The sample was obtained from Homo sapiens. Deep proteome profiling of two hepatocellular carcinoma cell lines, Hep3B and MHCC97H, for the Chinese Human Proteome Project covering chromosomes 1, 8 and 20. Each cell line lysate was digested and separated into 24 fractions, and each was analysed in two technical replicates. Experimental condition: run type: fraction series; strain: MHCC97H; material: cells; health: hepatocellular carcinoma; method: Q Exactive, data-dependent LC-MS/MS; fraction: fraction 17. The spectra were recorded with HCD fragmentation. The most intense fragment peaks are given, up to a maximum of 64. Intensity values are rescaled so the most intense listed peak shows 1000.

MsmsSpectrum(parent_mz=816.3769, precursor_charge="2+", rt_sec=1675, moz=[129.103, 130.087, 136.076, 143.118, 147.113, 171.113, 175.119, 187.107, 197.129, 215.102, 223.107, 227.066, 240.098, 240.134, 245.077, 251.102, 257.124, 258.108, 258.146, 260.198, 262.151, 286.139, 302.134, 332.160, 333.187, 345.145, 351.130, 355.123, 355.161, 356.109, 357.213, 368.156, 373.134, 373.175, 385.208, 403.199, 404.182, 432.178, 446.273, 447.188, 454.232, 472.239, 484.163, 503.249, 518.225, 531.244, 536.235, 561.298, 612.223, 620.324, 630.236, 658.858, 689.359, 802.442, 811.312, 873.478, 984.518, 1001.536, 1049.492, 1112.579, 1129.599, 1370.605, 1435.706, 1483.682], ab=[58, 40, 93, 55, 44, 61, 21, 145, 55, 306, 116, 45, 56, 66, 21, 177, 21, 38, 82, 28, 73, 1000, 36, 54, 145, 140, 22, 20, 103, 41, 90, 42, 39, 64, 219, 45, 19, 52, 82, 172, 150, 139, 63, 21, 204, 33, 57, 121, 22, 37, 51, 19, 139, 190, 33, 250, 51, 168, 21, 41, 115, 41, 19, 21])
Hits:
1) EDEQQQALQDIASR with an M+1 precursor, fairly confident, 90%
PTMs: none | Calculated mass: 1629.7594 Da | Share of listed intensity explained: 28% | Species: Homo sapiens | Stretches of unproven order: E1-D2, E3-Q4
Peaks accounted for: 175.12 [y1] | 227.07 [b2-H2O] | 245.08 [b2] | 262.15 [y2] | 333.19 [y3] | 355.12 [int DEQ-H2O] | 356.11 [b3-H2O] | 373.13 [int DEQ] | 446.27 [y4] | 484.16 [b4-H2O] | 561.30 [y5] | 612.22 [b5-H2O] | 620.32 [y11-H2O++] | 630.24 [b5] | 689.36 [y6] | 802.44 [y7] | 873.48 [y8] | 984.52 [y9-NH3] | 1001.54 [y9] | 1129.60 [y10]